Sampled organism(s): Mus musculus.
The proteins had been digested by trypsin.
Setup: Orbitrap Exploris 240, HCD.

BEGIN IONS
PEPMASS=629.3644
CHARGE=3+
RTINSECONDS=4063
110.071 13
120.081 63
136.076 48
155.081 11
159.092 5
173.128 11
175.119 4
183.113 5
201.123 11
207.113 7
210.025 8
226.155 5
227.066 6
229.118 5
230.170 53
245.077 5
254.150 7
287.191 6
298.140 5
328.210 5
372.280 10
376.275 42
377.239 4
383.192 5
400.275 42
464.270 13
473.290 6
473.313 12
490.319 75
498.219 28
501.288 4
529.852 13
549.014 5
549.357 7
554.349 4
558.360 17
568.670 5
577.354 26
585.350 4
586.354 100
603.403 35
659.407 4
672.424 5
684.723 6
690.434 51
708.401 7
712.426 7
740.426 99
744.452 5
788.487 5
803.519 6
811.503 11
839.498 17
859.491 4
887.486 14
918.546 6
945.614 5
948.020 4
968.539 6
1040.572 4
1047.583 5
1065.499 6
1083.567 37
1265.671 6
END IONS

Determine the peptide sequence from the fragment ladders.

Precursor at m/z 629.3644 and 3+, hence neutral mass 1885.071 Da.

y series, read from the C-terminus, starting from water plus a proton (19.018):
y1 376.275: +357.257 = K(+229.16)
y2 490.319: +114.044 = N
y3 603.403: +113.084 = L/I
y4 690.434: +87.031 = S
y5 803.519: +113.085 = L/I
y6 918.546: +115.027 = D
y7 1047.583: +129.037 = E
Going from the last y ion to the whole peptide (MH+): 838.50 = a gap of unknown composition

b fragments, read from the N-terminus, starting with one proton (1.007):
b1 287.191: +286.184 = G with the terminal +229.16
b2 400.275: +113.084 = L/I
b3 586.354: +186.079 = W
b5 740.426: +154.072 = possibly G + P (order not shown)
b6 839.498: +99.072 = V
b7 968.539: +129.041 = E
b8 1083.567: +115.028 = D

Putting the steps together: (+229.16)-GLW(154.072 Da)VEDLSLNK(+229.16). This is not a full sequence. L is written for L/I.

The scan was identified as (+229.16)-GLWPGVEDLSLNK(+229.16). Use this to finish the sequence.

154.072 Da is PG, whose residues add up to 154.074.
Its calculated mass is 1885.071 Da, and the precursor gives 1885.071.

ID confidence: 0.99
Interpreted peaks: 155.08 [int PG]; 159.09 [imm W]; 173.13 [int LS-CO]; 183.11 [int LS-H2O]; 201.12 [int LS]; 227.07 [int ED-H2O]; 229.12 [int VE]; 230.17 [intact tag]; 245.08 [int ED]; 254.15 [int PGV]; 287.19 [b1]; 372.28 [a2]; 376.28 [y1]; 383.19 [int PGVE]; 400.28 [b2]; 473.29 [y2-NH3]; 490.32 [y2]; 498.22 [int PGVED]; 558.36 [a3]; 586.35 [b3]; 603.40 [y3]; 672.42 [y4-H2O]; 690.43 [y4]; 740.43 [b5]; 803.52 [y5]; 811.50 [a6]; 839.50 [b6]; 918.55 [y6]; 968.54 [b7]; 1047.58 [y7]; 1083.57 [b8]; 1265.67 [b10-H2O]